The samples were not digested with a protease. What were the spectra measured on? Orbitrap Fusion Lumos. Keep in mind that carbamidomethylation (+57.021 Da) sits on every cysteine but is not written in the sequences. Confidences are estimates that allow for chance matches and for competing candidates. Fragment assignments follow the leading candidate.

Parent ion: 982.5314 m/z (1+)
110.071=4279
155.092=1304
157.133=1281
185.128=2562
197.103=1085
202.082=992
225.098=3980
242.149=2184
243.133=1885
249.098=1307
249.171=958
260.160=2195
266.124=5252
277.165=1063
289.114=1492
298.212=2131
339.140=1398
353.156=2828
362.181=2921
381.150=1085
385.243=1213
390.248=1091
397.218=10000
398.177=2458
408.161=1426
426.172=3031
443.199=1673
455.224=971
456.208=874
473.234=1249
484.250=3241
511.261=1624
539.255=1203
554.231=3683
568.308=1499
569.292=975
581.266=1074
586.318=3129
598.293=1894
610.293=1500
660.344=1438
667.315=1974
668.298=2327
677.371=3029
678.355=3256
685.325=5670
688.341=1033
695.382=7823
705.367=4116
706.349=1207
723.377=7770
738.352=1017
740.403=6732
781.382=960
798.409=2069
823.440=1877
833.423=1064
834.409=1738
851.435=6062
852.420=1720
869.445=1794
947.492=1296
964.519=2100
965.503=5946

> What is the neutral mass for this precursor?
981.524 Da [(m/z − 1.00728) × 1].

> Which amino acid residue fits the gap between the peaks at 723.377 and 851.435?
The gap is 128.058, which matches glutamine (Q), residue mass 128.059.

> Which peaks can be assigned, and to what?
110.07  Imm-H
157.13  a2
185.13  b2
197.10  int(SH-CO)
202.08  int(SN)
225.10  int(SH)
242.15  y2-H2O
260.16  y2
266.12  int(HQ)
289.11  int(SNS)
298.21  b3
339.14  int(NSH)
353.16  int(SHQ)
385.24  b4
397.22  y3
426.17  int(SNSH)
484.25  y4
568.31  b6-H2O
569.29  b6-NH3
581.27  y5-NH3
586.32  b6
598.29  y5
667.32  y6-H2O
668.30  y6-NH3
685.33  y6
695.38  a7
705.37  b7-H2O
706.35  b7-NH3
723.38  b7
781.38  y7-NH3
798.41  y7
823.44  a8
833.42  b8-H2O
834.41  b8-NH3
851.44  b8
964.52  precursor-H2O
965.50  precursor-NH3

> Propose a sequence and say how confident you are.
ALISNSHQL - 99%

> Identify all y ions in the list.
y2, y3, y4, y5, y6 and y7.

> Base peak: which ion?
The annotation at m/z 397.218 is y3, which stands for the last 3 residues (HQL), charge 1+.